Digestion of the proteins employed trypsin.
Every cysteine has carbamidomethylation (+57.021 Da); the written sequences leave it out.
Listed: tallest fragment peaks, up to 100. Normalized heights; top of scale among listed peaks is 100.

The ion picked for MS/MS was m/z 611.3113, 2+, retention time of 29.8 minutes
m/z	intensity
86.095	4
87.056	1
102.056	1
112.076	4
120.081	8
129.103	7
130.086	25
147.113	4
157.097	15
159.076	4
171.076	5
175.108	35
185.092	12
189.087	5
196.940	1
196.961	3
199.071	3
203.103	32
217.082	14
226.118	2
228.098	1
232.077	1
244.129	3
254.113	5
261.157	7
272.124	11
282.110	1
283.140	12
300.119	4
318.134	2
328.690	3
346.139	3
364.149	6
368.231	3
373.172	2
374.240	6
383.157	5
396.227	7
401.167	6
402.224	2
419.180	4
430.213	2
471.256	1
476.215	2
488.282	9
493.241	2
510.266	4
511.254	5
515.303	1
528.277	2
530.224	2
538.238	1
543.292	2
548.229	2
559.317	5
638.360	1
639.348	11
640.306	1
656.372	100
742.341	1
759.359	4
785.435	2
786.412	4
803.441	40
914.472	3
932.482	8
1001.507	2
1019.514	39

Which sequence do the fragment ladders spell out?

For precursor m/z 611.3113 and charge 2+: neutral mass 1220.608 Da.

The y series goes from the C-terminus, and its starting value is water plus a proton (19.018):
y1 147.113: +128.095 = K
y2 261.157: +114.044 = N
y3 374.240: +113.083 = L/I
y4 488.282: +114.042 = N
y5 559.317: +71.035 = A
y6 656.372: +97.055 = P
y7 803.441: +147.069 = F
y8 932.482: +129.041 = E
y9 1019.514: +87.032 = S
MH+ exceeds the last y ion by 202.10, corresponding to a gap consistent with T + T

b series, N-terminal residue first, counted from a proton (1.007):
b2 203.103: +202.096 = possibly A + M, or T + T (order not shown)
b4 419.180: +216.077 = possibly D + T, or E + S (order not shown)

That gives <202.096>SEFPANLNK; these steps do not settle the rest. L is written for L/I.

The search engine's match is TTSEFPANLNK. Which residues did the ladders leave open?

TT weighs 202.095, for the gap of 202.096.
Peptide mass: 1220.604 Da (calculated).

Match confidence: 0.99
Fragment assignments:
86.095 L/I immonium
87.056 N immonium
102.056 E immonium
120.081 F immonium
129.103 y1-H2O
130.086 y1-NH3
147.113 y1
171.076 internal TS-H2O
175.108 a2
185.092 b2-H2O
189.087 internal TS
199.071 internal SE-H2O
203.103 b2
217.082 internal SE
244.129 y2-NH3
261.157 y2
272.124 b3-H2O
283.140 internal PAN
328.690 y6^2+
346.139 internal SEF-H2O
364.149 internal SEF
374.240 y3
396.227 internal PANL
401.167 b4-H2O
402.224 y7^2+
419.180 b4
471.256 y4-NH3
488.282 y4
510.266 y9^2+
559.317 y5
639.348 y6-NH3
656.372 y6
786.412 y7-NH3
803.441 y7
914.472 y8-H2O
932.482 y8
1001.507 y9-H2O
1019.514 y9